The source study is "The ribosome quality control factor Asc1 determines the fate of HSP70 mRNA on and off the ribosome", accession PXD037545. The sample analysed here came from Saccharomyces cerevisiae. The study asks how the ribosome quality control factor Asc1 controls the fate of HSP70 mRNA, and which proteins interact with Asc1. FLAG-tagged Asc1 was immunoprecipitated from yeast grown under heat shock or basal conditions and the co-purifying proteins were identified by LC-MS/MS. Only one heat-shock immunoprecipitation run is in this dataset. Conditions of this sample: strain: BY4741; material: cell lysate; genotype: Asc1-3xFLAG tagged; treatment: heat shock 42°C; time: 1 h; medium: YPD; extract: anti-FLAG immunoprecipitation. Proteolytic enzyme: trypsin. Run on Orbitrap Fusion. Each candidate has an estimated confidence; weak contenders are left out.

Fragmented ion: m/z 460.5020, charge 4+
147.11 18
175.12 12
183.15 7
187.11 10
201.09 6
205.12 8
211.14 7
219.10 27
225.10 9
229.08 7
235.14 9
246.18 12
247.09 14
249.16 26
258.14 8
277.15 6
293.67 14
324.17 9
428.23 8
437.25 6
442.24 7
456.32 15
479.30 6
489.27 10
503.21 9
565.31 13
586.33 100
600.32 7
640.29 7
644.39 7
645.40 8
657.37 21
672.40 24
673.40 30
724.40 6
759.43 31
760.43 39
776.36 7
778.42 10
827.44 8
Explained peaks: 175.12 [y1+], 249.16 [a2+], 277.15 [b2+], 293.67 [y4++], 324.17 [int. VSH], 437.25 [int. VSHI], 489.27 [y3+], 586.33 [y4+], 600.32 [b5+], 657.37 [y5+]
Peptide matches:
#1 LYVSHIQVNQAPK(cm)QR (0.40)